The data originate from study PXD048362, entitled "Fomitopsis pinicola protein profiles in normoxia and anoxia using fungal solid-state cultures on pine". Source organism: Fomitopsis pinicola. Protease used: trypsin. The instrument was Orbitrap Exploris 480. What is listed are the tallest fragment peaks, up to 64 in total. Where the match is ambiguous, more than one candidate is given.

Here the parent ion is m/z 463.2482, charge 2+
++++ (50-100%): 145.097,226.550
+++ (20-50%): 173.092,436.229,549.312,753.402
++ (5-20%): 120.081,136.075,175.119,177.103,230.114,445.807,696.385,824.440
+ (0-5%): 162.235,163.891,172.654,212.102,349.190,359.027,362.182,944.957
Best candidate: TAGFLGFGR
How sure: fair, 65%
Other contenders: TAGFIGFGR - speculative, 30%
I/L variants: identical fragment masses.
Observed mass: 924.482 Da
Peak annotations, taking the likeliest candidate: y1 = 175.119 | y4 = 436.229 | y5 = 549.312 | y6 = 696.385 | y7 = 753.402 | y8 = 824.440 | b2 = 173.092 | b3 = 230.114 | y3-NH3 = 362.182 | b3-H2O = 212.102 | a2 = 145.097 | immonium F = 120.081